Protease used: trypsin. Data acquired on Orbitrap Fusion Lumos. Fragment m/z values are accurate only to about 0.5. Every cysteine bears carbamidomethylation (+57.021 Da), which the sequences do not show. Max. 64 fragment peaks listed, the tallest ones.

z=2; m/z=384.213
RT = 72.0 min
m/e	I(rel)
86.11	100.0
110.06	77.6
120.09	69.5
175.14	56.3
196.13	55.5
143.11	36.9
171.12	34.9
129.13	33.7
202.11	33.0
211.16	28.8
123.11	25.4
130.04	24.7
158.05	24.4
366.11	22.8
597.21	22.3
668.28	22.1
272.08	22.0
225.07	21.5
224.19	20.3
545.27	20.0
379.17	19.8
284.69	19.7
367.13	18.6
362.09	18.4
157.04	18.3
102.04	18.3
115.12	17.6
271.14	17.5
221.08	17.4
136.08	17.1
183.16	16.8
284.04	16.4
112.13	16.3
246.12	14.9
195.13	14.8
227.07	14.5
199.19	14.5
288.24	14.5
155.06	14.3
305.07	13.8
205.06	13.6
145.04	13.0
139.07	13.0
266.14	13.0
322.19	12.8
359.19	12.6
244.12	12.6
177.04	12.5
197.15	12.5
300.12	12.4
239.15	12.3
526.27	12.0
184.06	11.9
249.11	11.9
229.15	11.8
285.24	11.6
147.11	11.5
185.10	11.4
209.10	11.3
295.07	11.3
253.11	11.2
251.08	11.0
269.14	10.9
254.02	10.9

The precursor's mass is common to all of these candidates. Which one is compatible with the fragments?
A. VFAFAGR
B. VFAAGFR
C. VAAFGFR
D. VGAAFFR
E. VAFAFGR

VAAFGFR, choice C.

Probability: 99%
Peak labels:
y1+	175.14
y2+	322.19
y3+	379.17
y4+	526.27
y5+	597.21
y6+	668.28
b2+	171.12
y1-H2O+	157.04
y1-NH3+	158.05
b3-H2O+	224.19
a2+	143.11
imm F	120.09